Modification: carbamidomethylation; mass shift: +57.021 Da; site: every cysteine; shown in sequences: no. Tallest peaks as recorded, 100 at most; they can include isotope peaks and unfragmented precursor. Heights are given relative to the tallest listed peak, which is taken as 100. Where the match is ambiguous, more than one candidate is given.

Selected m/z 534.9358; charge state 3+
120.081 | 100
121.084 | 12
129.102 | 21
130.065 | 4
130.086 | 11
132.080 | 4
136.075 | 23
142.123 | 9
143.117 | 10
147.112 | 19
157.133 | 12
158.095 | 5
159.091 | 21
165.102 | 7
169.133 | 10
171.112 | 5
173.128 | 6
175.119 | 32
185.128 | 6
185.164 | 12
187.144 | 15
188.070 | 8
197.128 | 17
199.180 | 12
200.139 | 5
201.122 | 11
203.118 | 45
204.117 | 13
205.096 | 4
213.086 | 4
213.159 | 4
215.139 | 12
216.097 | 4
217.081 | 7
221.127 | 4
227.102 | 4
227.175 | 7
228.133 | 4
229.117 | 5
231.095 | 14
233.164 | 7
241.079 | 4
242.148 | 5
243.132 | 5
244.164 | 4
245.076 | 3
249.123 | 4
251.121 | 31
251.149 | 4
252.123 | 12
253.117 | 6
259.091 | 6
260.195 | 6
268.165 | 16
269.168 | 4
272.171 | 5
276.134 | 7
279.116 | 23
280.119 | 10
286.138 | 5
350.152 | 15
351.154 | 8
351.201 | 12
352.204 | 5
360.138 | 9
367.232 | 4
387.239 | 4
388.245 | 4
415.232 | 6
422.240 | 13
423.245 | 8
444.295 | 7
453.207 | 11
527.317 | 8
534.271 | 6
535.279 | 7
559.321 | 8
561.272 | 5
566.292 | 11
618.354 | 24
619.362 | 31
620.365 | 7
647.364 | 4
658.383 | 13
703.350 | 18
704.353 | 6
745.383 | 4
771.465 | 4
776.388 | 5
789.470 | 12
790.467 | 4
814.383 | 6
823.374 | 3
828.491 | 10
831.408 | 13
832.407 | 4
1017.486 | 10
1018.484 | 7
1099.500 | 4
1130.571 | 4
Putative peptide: ITEELWQHIYDR (firm, 99%)
PTMs: none
Theoretical neutral mass: 1601.7838 Da
Precursor error: +1.1 ppm
Share of listed intensity explained: 21%
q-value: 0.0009
Precursor neutral mass: 1601.786 Da
Termini: one end was not made by the enzyme
Residues whose order the peaks leave open: I1-T2, Y10-D11
Interpreted peaks:
136.075 → immonium Y
159.091 → immonium W
175.119 → y1+
187.144 → a2+
197.128 → b2-H2O+
215.139 → b2+
360.138 → int TEE
453.207 → y3+
566.292 → y4+
703.350 → y5+
704.353 → y5+ isotope
814.383 → y6-NH3+
831.408 → y6+
832.407 → y6+ isotope
1017.486 → y7+
1018.484 → y7+ isotope
1130.571 → y8+

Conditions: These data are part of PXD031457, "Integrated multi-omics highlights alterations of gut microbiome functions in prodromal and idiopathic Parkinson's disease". Recorded for this sample: organism: human gut metagenome; material: feces. Enzyme used for proteolysis: trypsin. Instrument = Q Exactive HF.